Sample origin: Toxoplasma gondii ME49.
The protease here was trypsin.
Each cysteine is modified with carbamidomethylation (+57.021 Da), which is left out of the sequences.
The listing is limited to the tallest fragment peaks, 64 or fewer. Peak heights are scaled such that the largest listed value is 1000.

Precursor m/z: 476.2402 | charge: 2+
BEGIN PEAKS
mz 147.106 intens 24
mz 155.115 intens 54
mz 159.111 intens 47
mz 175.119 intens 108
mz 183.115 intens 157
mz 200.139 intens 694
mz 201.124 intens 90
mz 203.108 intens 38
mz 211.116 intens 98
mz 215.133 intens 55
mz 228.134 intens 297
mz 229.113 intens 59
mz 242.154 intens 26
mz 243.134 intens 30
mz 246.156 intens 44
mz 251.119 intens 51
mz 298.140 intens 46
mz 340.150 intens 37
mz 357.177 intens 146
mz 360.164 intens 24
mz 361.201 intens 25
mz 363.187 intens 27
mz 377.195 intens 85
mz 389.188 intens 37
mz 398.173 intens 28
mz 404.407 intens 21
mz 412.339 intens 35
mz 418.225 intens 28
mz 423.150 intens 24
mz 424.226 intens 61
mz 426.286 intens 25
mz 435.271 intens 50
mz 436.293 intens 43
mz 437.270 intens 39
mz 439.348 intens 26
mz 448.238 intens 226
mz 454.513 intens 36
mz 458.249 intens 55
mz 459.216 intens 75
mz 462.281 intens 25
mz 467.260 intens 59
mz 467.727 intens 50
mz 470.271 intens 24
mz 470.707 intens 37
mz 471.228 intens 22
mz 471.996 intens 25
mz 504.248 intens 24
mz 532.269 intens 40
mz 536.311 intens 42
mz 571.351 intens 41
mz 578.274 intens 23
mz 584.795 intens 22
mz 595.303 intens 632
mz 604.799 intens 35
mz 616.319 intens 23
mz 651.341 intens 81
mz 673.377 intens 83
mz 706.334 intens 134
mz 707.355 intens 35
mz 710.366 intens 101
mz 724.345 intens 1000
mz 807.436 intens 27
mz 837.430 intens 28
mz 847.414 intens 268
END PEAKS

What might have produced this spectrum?
NLEFAMAR [0.99]

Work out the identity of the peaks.
175.119  y1
246.156  y2
377.195  y3
448.238  y4
595.303  y5
724.345  y6
837.430  y7
228.134  b2
357.177  b3
504.248  b4
578.274  y5-NH3
340.150  b3-NH3
200.139  a2
467.727  p-NH3^2
243.134  int LE

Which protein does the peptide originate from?
AP2 domain transcription factor AP2XII-1 (AP2XII1, S8EQW3), residues 1821 to 1828.

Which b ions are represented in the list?
b2, b3 and b4.